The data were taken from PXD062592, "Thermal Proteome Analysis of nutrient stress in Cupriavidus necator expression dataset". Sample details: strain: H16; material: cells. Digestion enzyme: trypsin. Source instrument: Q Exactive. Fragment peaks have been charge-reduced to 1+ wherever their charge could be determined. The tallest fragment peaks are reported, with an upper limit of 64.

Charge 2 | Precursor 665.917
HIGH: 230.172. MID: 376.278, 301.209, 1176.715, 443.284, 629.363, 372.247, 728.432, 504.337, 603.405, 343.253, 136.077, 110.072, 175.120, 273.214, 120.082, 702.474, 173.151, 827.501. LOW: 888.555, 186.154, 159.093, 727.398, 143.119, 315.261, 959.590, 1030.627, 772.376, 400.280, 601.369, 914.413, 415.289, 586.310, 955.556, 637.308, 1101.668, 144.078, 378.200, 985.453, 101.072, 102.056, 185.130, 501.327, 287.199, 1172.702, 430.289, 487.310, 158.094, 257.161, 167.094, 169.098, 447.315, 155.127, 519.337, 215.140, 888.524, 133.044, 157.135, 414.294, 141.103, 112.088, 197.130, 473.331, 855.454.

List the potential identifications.
(tmt)-AAAWVVQK(tmt)
Match probability: 99%

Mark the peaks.
101.072 = Q immonium | 159.093 = W immonium | 230.172 = whole tag | 273.214 = a1 | 301.209 = b1 | 372.247 = b2 | 376.278 = y1 | 415.289 = a3 | 443.284 = b3 | 487.310 = y2-NH3 | 504.337 = y2 | 601.369 = a4 | 603.405 = y3 | 629.363 = b4 | 702.474 = y4 | 728.432 = b5 | 827.501 = b6 | 888.555 = y5 | 955.556 = b7 | 959.590 = y6 | 1030.627 = y7

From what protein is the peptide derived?
3-isopropylmalate dehydratase large subunit (leuC3, Q0K8G8), residues 357 to 364.